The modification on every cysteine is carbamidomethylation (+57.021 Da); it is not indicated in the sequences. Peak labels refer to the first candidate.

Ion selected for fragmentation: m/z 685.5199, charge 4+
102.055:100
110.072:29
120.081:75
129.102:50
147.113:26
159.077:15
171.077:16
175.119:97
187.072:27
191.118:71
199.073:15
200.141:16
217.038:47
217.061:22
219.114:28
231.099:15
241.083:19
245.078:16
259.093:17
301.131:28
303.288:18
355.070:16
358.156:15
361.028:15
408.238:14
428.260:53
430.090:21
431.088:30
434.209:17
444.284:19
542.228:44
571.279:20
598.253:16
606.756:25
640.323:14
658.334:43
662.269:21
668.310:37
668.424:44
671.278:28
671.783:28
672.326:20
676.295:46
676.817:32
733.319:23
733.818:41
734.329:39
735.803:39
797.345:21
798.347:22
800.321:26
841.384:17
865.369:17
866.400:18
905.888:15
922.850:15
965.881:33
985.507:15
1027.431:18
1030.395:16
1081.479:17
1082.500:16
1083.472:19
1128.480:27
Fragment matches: 175.12 -> y1 +R; 571.28 -> y4 +HCV; 672.33 -> y5 +T; 866.40 -> y7 +GH; 1083.47 -> y9 +GC; 542.23 -> y9++; 606.76 -> y10++ +E; 671.28 -> y11++ +E; 735.80 -> y12++ +E; 800.32 -> y13++ +E; 965.88 -> y16++ +SDE; 1030.40 -> y17++ +E; 219.11 -> b2 +AF; 191.12 -> a2; 102.06 -> imm(E); 110.07 -> imm(H); 120.08 -> imm(F); 671.78 -> y11++ isotope
Top candidate: AFGESSTESDEEEEEGCGHTHCVR, probability 99%
Theoretical neutral mass: 2738.0457 Da
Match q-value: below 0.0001
From protein: E3 ubiquitin-protein ligase PPP1R11 (PPP1R11, O60927)
Location: 69-92
Organism: Homo sapiens

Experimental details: Material from Homo sapiens was analysed. Experimental condition: material: brain tissue; clinical group: control. Enzymatic digestion was performed using trypsin. Instrument used: Q Exactive HF. Fragmentation used: HCD.